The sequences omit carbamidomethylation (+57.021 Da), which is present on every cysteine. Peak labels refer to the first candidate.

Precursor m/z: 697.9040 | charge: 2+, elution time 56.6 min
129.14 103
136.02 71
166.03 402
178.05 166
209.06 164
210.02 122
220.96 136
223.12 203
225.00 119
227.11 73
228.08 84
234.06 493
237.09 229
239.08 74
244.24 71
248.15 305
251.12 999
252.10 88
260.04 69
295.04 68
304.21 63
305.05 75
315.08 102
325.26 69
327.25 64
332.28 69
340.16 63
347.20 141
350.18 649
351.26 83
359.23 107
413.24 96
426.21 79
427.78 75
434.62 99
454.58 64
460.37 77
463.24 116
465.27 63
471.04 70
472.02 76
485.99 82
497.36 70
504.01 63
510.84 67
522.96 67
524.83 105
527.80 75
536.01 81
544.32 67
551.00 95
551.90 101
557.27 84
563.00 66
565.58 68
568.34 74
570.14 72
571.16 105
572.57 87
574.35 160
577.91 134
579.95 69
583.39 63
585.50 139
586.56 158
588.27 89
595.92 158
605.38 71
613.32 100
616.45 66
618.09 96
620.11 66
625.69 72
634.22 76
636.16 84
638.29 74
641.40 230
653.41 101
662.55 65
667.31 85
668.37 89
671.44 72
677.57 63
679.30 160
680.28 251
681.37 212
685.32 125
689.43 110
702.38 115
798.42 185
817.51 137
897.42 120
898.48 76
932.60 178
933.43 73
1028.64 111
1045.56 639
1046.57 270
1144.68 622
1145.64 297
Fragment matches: 248.15 -> y2, 347.20 -> y3, 460.37 -> y4, 574.35 -> y5, 702.38 -> y6, 817.51 -> y7, 932.60 -> y8, 1045.56 -> y9, 1144.68 -> y10, 641.40 -> y11 2+, 251.12 -> b2, 350.18 -> b3, 463.24 -> b4, 129.14 -> y1-H2O, 332.28 -> b3-H2O, 223.12 -> a2, 351.26 -> b3 isotope, 933.43 -> y8 isotope, 1046.57 -> y9 isotope, 1145.64 -> y10 isotope
Candidate sequences:
1. IHVIDDKNLVTK (almost certain)
Mods: none; Molecular formula: C62H107N17O19; Monoisotopic mass: 1393.7929 Da; Error: +0.4 ppm; Matched intensity: 40%; Cleavages seen: 10 of 11; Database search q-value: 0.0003

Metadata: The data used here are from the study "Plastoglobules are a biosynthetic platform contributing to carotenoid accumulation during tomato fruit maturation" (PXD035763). The specimen is from Solanum lycopersicum. Plastoglobules were isolated from chloroplasts of mature green tomato fruit and chromoplasts of ripe red fruit. Their proteomes were compared to test whether chromoplast plastoglobules act as a carotenoid biosynthesis platform. Two independent biological replicates were analysed per plastid type. Recorded for this sample: strain: Micro-Tom; material: fruit plastoglobules. The proteins underwent trypsin digestion. The mass spectrometer used for acquisition was Orbitrap Exploris 480. Expect fragment mass errors of up to 0.5 m/z.